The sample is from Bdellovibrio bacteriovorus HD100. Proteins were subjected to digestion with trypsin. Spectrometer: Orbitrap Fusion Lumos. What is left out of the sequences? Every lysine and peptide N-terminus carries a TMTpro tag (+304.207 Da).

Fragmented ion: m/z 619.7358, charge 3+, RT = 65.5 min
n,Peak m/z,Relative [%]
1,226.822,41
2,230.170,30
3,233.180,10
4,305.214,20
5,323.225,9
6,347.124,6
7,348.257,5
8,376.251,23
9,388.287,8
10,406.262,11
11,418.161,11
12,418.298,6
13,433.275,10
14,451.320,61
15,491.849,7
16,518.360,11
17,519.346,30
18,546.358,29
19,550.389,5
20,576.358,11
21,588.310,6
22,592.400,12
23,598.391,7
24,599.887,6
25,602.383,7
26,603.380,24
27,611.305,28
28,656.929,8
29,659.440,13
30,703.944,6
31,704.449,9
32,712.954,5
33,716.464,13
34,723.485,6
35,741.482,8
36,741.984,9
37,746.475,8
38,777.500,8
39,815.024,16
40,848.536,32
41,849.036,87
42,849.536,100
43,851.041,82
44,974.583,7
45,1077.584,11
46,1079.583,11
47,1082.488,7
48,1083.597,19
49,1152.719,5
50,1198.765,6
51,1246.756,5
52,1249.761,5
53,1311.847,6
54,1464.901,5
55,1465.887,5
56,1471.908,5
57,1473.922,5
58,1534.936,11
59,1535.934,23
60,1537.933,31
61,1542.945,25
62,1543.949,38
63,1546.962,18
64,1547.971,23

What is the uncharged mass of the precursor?
1856.186 Da, i.e. (m/z − 1.00728) × 3.

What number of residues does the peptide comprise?
9 residues long.

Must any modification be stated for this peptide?
None.

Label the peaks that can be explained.
305.214: cleaved tag
348.257: a1
376.251: b1
433.275: b2
451.320: y1
491.849: y3^2+
518.360: a3
546.358: b3
599.887: y5^2+
659.440: b4
703.944: b8^2+
704.449: b8^2+ isotope
741.482: y8^2+
741.984: y8^2+ isotope
746.475: b5
974.583: b7
1198.765: y5
1311.847: y6

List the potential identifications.
AGILSEVKK - 0.99

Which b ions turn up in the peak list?
b1, b2, b3, b4, b5, b7 and b8.